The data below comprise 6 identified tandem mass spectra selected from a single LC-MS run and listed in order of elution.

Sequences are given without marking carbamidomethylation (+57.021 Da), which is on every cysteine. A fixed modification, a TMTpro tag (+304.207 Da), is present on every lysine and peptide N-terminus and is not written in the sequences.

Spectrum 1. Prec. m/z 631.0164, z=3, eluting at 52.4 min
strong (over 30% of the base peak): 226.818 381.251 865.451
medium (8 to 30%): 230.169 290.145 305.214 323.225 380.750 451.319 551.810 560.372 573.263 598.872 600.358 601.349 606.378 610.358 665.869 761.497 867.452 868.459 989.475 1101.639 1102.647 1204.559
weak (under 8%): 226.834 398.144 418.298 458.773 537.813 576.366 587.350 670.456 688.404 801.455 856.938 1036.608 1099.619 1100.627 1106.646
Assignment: IIRPSANYVGPEDR
P(correct): 0.90
Alternatives: none found
Intensity explained: 17%
Cleavages seen: 6 of 13
Precursor neutral mass: 1890.027 Da
Fragment annotation:
290.145 → y2
573.263 → y5
1204.559 → y11
418.298 → b1
610.358 → b8++
688.404 → b10++
801.455 → b12++
670.456 → b3-NH3
601.349 → b8-H2O++
305.214 → intact tag

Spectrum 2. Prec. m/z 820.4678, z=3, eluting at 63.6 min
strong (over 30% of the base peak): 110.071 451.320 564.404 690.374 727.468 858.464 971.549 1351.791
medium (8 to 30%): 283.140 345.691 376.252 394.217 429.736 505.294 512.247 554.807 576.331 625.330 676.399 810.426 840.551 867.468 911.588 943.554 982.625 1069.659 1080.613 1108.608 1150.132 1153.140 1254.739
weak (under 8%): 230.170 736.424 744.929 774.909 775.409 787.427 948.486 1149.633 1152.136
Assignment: AEANPALHPGQSAAIYLK
P(correct): 0.99
Alternatives: none found
Intensity explained: 83%
Cleavages seen: 16 of 17
Precursor neutral mass: 2458.382 Da
Fragment annotation:
451.320 → y1
564.404 → y2
727.468 → y3
840.551 → y4
911.588 → y5
982.625 → y6
1069.659 → y7
1254.739 → y9
1351.791 → y10
676.399 → y10++
744.929 → y11++
376.252 → b1
505.294 → b2
576.331 → b3
690.374 → b4
787.427 → b5
858.464 → b6
971.549 → b7
1108.608 → b8
554.807 → b8++
774.909 → b13++
810.426 → b14++
943.554 → a7
1080.613 → a8
283.140 → int. ANP
512.247 → int. PGQSAA
110.071 → immonium H
775.409 → b13++ isotope

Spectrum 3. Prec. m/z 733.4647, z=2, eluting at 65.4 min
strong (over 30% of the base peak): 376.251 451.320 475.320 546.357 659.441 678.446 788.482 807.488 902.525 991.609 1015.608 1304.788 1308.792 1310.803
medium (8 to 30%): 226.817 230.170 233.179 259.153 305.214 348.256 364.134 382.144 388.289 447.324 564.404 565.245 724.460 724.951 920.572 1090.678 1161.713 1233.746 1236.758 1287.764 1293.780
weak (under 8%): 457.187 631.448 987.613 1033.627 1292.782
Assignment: AVAIENLK
P(correct): 0.99
Alternatives: none found
Intensity explained: 66%
Cleavages seen: 7 of 7
Precursor neutral mass: 1464.915 Da
Fragment annotation:
451.320 → y1
564.404 → y2
678.446 → y3
807.488 → y4
920.572 → y5
991.609 → y6
1090.678 → y7
376.251 → b1
475.320 → b2
546.357 → b3
659.441 → b4
788.482 → b5
902.525 → b6
1015.608 → b7
348.256 → a1
447.324 → a2
631.448 → a4
987.613 → a7
724.460 → precursor-H2O++
724.951 → precursor-NH3++
305.214 → intact tag

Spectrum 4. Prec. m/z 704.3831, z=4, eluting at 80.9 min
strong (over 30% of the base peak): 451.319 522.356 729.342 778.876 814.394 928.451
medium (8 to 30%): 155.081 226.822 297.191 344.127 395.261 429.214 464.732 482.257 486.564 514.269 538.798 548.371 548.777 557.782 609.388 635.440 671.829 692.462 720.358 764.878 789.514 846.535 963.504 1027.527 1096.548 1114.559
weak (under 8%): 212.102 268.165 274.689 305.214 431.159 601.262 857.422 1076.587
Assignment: HYDHAVSPMDVALDIGPGLAK
P(correct): 0.99
Alternatives: none found
Intensity explained: 86%
Cleavages seen: 15 of 20
Precursor neutral mass: 2813.503 Da
Fragment annotation:
451.319 → y1
522.356 → y2
635.440 → y3
692.462 → y4
789.514 → y5
395.261 → y5++
846.535 → y6
720.358 → b3
857.422 → b4
429.214 → b4++
928.451 → b5
464.732 → b5++
1027.527 → b6
514.269 → b6++
1114.559 → b7
557.782 → b7++
671.829 → b9++
729.342 → b10++
486.564 → b10+++
778.876 → b11++
814.394 → b12++
1096.548 → b7-H2O
548.777 → b7-H2O++
155.081 → int. GP
212.102 → int. GPG
268.165 → int. IGP
344.127 → int. PMD
431.159 → int. SPMD
305.214 → intact tag

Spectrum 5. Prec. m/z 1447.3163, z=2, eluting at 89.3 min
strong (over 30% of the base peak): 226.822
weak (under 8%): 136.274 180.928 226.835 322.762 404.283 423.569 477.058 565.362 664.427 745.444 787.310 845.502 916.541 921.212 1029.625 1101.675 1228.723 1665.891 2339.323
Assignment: VLAEQALAQPTTDELMTLVNK
P(correct): 0.90
Alternatives: none found
Intensity explained: 19%
Cleavages seen: 7 of 20
Precursor neutral mass: 2892.618 Da
Fragment annotation:
565.362 → y2
664.427 → y3
1665.891 → y12
404.283 → b1
845.502 → b5
916.541 → b6
1029.625 → b7
1228.723 → b9

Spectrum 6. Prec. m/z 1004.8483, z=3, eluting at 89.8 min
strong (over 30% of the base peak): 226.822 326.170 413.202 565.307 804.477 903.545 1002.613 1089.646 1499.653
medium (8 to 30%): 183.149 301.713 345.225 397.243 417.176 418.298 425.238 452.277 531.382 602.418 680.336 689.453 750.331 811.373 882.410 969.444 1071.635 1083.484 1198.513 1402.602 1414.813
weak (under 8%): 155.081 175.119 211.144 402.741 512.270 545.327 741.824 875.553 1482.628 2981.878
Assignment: ILASDVVSPLDVPGFDNSAMDGYAVR
P(correct): 0.99
Alternatives: none found
Intensity explained: 91%
Cleavages seen: 20 of 25
Precursor neutral mass: 3011.523 Da
Fragment annotation:
175.119 → y1
345.225 → y3
565.307 → y5
680.336 → y6
811.373 → y7
882.410 → y8
969.444 → y9
1083.484 → y10
1198.513 → y11
1402.602 → y13
1499.653 → y14
750.331 → y14++
418.298 → b1
531.382 → b2
602.418 → b3
689.453 → b4
804.477 → b5
903.545 → b6
1002.613 → b7
1089.646 → b8
1414.813 → b11
1482.628 → y14-NH3
741.824 → y14-NH3++
1071.635 → b8-H2O
875.553 → a6
155.081 → int. PG
183.149 → int. PL-CO
211.144 → int. PL
326.170 → int. PLD
397.243 → int. VSPL
413.202 → int. SPLD
417.176 → int. PGFD
425.238 → int. PLDV

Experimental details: The peptides result from digestion with trypsin. What were the spectra measured on? Orbitrap Fusion Lumos.